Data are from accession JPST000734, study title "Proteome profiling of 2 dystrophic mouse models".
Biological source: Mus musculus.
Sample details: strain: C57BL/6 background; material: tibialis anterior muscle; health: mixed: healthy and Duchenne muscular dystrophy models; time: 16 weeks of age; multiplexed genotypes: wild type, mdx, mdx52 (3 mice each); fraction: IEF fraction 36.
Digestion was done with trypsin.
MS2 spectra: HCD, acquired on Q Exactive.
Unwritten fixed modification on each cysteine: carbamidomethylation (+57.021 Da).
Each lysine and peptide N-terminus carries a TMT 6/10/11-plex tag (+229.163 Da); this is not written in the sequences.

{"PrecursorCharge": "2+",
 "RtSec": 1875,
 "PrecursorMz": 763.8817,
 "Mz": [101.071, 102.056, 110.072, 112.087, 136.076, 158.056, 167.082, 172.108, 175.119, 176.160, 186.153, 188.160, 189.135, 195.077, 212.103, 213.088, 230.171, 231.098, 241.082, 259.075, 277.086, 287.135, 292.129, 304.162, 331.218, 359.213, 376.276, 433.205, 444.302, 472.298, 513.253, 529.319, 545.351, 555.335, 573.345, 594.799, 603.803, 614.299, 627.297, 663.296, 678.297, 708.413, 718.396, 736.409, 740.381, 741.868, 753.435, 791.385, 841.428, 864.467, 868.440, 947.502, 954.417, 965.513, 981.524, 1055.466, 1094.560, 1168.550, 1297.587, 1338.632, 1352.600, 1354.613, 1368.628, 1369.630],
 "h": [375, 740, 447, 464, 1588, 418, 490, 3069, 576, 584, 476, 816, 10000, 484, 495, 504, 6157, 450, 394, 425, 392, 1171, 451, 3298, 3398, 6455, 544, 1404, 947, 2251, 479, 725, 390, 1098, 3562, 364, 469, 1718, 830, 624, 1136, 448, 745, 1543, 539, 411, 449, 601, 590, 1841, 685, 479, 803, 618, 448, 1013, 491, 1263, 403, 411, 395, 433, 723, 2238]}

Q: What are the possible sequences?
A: ELTYQTEEDR[+14.0157]
Confidence in the match: high

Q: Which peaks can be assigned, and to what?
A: 101.071 (imm. Q) | 102.056 (imm. E) | 136.076 (imm. Y) | 172.108 (y1-NH3) | 189.135 (y1) | 213.088 (int(TE-H2O)) | 230.171 (cleaved tag) | 231.098 (int(TE)) | 287.135 (y2-NH3) | 292.129 (int(YQ)) | 304.162 (y2) | 331.218 (a1) | 359.213 (b1) | 433.205 (y3) | 444.302 (a2) | 472.298 (b2) | 545.351 (a3) | 555.335 (b3-H2O) | 573.345 (b3) | 663.296 (y5) | 708.413 (a4) | 718.396 (b4-H2O) | 736.409 (b4) | 864.467 (b5) | 947.502 (b6-H2O) | 954.417 (y7) | 965.513 (b6) | 1055.466 (y8) | 1094.560 (b7) | 1168.550 (y9) | 1338.632 (b9)

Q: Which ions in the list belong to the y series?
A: y1, y2, y3, y5, y7, y8 and y9.

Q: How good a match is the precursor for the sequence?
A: The m/z should be 763.8804 in theory, so the error is +1.7 ppm.

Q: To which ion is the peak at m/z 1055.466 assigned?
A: The peak at m/z 1055.466 is assigned to y8, which represents the last 8 residues (TYQTEEDR), charge 1+.